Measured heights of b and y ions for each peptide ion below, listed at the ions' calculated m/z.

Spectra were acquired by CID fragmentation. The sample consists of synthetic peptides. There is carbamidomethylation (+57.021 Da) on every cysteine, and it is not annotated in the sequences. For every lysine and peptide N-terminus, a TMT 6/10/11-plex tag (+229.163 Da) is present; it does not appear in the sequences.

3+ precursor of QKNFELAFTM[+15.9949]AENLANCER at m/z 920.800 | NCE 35
464.192 25 y3
488.803 12 b4^2+
553.324 88 b5^2+
578.235 75 y4
649.272 88 y5
771.837 25 y13^2+
828.379 25 y14^2+
829.530 12 b3
842.960 62 b10^2+
876.399 100 y7
878.479 88 b11^2+
892.901 25 y15^2+
943.000 50 b12^2+
1000.022 38 b13^2+
1005.442 62 y8
1056.564 62 b14^2+
1076.479 62 y9
1092.082 50 b15^2+
1105.641 12 b5
1149.104 38 b16^2+
1218.725 25 b6
1223.514 38 y10
1229.119 25 b17^2+
1289.762 38 b7
1293.640 62 b18^2+
1324.562 50 y11
1436.830 25 b8
1471.630 25 y12
1542.667 12 y13
1684.913 38 b10

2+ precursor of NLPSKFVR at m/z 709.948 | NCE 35
274.187 2 y2
344.213 54 b1
421.256 3 y3
433.276 2 y5^2+
457.297 43 b2
481.803 11 y6^2+
499.824 10 b5^2+
538.345 13 y7^2+
554.350 5 b3
573.358 23 b6^2+
622.892 41 b7^2+
641.382 5 b4
778.514 4 y4
865.546 3 y5
962.598 100 y6
998.640 3 b5
1075.682 19 y7
1145.708 9 b6
1244.777 29 b7

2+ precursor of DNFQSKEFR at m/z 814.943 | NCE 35
322.187 17 y2
345.197 11 b1
459.240 3 b2
585.827 1 y7^2+
589.832 1 b6^2+
606.308 3 b3
642.849 100 y8^2+
654.353 5 b7^2+
727.888 9 b8^2+
734.367 5 b4
808.488 1 y4
895.520 6 y5
1023.578 4 y6
1170.647 5 y7
1178.657 2 b6
1284.690 19 y8
1307.700 21 b7
1454.768 7 b8

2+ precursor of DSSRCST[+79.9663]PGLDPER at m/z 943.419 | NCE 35
345.197 11 b1
401.214 100 y3
516.241 3 y4
600.750 1 b8^2+
629.325 4 y5
675.362 2 b4
685.802 2 b10^2+
686.347 3 y6
743.316 3 b11^2+
771.324 12 y13^2+
783.400 92 y7
835.393 3 b5
856.363 6 b13^2+
922.425 9 b6
1051.446 1 y9
1103.439 5 b7
1257.513 2 b9
1370.597 9 b10
1485.624 59 b11
1541.641 10 y13
1711.720 3 b13

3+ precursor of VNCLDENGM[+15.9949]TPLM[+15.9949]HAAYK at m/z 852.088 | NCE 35
376.276 3 y1
409.740 1 y5^2+
483.257 1 y6^2+
539.339 3 y2
539.799 1 y7^2+
588.326 6 y8^2+
610.376 7 y3
638.850 3 y9^2+
681.413 7 y4
716.396 1 b4
740.878 1 y11^2+
797.900 45 y12^2+
818.472 5 y5
831.423 100 b5
937.426 2 b14^2+
960.466 1 b6
965.508 2 y6
972.944 3 b15^2+
976.476 1 y15^2+
1008.463 2 b16^2+
1074.509 3 b7
1089.995 1 b17^2+
1113.513 3 y17^2+
1131.530 1 b8
1175.644 2 y8
1379.613 2 b10